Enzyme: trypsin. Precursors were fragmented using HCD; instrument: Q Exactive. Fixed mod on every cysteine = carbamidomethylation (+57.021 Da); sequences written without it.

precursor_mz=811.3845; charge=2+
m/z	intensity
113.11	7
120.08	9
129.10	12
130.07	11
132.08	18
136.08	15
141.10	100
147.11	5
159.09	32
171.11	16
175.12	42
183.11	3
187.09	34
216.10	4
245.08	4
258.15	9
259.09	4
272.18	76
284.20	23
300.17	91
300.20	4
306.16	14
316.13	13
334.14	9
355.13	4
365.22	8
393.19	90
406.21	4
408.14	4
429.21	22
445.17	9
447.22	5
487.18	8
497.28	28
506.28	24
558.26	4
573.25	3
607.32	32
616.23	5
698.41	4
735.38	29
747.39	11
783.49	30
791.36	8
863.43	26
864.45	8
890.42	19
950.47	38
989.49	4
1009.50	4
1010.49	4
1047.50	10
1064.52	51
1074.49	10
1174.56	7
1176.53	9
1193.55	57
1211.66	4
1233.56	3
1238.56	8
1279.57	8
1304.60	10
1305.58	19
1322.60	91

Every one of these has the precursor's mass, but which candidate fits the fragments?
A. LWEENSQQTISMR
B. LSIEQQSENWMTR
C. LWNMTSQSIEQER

A (LWEENSQQTISMR).

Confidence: high, 99%
Matched peaks: 159.09 = imm(W), 175.12 = y1+, 216.10 = int. SQ, 259.09 = int. EE, 272.18 = a2+, 300.17 = b2+, 306.16 = y2+, 316.13 = int. WE, 393.19 = y3+, 429.21 = b3+, 445.17 = int. WEE, 506.28 = y4+, 558.26 = b4+, 607.32 = y5+, 735.38 = y6+, 863.43 = y7+, 950.47 = y8+, 1064.52 = y9+, 1176.53 = y10-NH3+, 1193.55 = y10+, 1305.58 = y11-NH3+, 1322.60 = y11+